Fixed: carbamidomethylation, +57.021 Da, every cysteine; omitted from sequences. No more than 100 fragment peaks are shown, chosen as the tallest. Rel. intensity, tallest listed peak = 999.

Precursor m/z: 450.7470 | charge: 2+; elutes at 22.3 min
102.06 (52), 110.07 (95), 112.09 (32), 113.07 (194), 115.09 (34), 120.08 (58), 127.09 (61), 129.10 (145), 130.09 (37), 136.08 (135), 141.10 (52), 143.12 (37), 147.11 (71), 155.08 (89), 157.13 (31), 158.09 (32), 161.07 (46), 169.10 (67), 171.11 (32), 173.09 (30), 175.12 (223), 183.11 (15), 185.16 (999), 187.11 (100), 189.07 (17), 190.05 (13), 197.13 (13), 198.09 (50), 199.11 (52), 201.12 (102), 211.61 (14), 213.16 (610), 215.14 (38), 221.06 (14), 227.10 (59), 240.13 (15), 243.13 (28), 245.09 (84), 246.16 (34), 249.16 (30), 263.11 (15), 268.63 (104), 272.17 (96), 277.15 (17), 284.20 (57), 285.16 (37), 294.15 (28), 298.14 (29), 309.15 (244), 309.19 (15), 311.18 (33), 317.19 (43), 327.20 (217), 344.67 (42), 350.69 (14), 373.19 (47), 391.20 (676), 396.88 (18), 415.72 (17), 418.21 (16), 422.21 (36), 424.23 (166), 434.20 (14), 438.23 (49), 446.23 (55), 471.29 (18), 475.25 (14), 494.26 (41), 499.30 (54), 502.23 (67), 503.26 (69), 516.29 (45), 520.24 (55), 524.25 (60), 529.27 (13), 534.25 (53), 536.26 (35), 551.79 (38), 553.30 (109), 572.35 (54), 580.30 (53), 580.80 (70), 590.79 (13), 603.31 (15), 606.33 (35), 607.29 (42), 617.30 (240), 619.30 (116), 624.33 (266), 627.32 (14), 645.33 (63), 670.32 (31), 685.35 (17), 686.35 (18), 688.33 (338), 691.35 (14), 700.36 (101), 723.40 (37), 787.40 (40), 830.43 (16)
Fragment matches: y(1) (147.11), y(2) (294.15), y(3) (391.20), y(4) (520.24), y(5) (617.30), y(5)(2+) (309.15), y(6) (688.33), y(6)(2+) (344.67), y(7) (787.40), b(2) (213.16), b(3) (284.20), y(1)-H2O (129.10), y(1)-NH3 (130.09), y(3)-CH4SO (327.20), y(3)-H2O (373.19), y(4)-H2O (502.23), y(5)-CH4SO (553.30), y(5)-CH4SO(2+) (277.15), y(6)-CH4SO (624.33), y(6)-H2O (670.32), y(7)-CH4SO (723.40), a(2) (185.16), int. AP-CO (141.10), int. VA-CO (143.12), int. AP (169.10), int. VA (171.11), int. PE-CO (199.11), int. PE (227.10), int. PM[+15.9949] (245.09), int. APE (298.14), Imm-E (102.06)
Proposed peptides:
* LVAPEPM[+15.9949]K (confident)
Theoretical neutral mass: 899.4786 Da
Cleavages seen: 7 of 7
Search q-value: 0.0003
Protein: N-terminal EF-hand calcium-binding protein 2 (Necab2, Q91ZP9)
Taxon: Mus musculus

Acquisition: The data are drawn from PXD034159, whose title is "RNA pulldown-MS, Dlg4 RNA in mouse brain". Sample origin: Mus musculus. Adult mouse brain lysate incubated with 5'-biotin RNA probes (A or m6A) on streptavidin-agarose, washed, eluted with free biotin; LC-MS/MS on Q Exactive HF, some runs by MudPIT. The sample: material: brain lysate; extract: RNA pulldown eluate (biotin elution). Proteins were cut into peptides with trypsin. Recorded on Q Exactive HF.